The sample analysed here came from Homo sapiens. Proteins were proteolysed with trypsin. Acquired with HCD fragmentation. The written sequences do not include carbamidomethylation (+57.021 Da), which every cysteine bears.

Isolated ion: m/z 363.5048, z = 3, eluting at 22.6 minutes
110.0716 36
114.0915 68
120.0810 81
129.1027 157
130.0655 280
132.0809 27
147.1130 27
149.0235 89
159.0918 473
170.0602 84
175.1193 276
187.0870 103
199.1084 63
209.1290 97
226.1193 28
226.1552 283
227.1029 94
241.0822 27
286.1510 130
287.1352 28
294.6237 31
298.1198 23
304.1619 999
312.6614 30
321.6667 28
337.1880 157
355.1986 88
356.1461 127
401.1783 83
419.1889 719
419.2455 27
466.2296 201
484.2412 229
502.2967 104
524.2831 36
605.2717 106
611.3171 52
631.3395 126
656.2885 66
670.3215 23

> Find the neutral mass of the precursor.
It is 1087.493 Da, since (m/z − 1.00728) × 3 gives that value.

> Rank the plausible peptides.
KPEEWDER, probability 99%

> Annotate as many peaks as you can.
159.09 -> immonium W; 175.12 -> y_1; 199.11 -> internal PE-CO; 209.13 -> b_2-NH3; 226.16 -> b_2; 227.10 -> internal PE; 286.15 -> y_2-H2O; 287.14 -> y_2-NH3; 294.62 -> y_4-NH3(2+); 304.16 -> y_2; 337.19 -> b_3-H2O; 355.20 -> b_3; 356.15 -> internal PEE; 401.18 -> y_3-H2O; 419.19 -> y_3; 466.23 -> b_4-H2O; 484.24 -> b_4; 605.27 -> y_4; 670.32 -> b_5

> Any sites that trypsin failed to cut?
There are none.

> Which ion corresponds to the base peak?
It is y_2 at m/z 304.1619: the last 2 residues (ER), charge 1+.

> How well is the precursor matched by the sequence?
With a calculated m/z of 363.5051, the error comes to -0.8 ppm.

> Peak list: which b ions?
b2, b3, b4 and b5.